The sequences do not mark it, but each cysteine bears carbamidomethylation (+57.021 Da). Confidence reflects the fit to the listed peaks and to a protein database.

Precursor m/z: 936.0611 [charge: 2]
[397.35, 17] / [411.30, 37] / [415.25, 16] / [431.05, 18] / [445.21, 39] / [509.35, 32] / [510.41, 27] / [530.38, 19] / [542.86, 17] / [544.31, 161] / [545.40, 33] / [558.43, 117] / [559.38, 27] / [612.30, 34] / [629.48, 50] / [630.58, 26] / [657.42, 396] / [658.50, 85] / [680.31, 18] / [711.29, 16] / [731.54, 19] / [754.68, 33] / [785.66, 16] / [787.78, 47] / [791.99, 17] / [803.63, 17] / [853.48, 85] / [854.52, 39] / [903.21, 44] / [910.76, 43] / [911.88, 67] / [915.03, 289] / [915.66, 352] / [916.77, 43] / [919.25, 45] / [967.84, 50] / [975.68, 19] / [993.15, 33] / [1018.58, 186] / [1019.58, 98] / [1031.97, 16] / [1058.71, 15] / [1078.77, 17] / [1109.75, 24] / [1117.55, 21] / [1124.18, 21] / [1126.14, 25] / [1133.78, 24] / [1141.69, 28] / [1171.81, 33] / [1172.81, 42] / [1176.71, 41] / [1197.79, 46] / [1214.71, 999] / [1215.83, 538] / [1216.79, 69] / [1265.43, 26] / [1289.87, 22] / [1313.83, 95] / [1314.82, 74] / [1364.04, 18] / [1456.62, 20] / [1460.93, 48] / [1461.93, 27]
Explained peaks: 411.30 -> b4, 558.43 -> b5, 629.48 -> a6, 657.42 -> b6, 658.50 -> b6 13C, 853.48 -> b8, 854.52 -> b8 13C, 1018.58 -> y8, 1019.58 -> y8 13C, 1078.77 -> b10, 1117.55 -> y9, 1214.71 -> y10, 1215.83 -> y10 13C, 1313.83 -> y11, 1314.82 -> y11 13C, 1460.93 -> y12, 1461.93 -> y12 13C
Rank 1: AIIIFVPVPQLKSFQK(carb)
Probability: 45%
Next best: AIIIFVPVPQLK(carb)SFQK, probability 40%
From protein: Small ribosomal subunit protein eS7 (RPS7, P62081); Protein positions: 59-74; Organism: Homo sapiens

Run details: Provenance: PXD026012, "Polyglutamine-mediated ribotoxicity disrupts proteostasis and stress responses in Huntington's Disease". Organisms in this study: Homo sapiens and Mus musculus. Conditions of this sample: method: CID, ion trap MS/MS peak list (MaxQuant). Peptides were generated by digestion with trypsin. Low-resolution MS/MS; allow 0.5 m/z on fragment masses.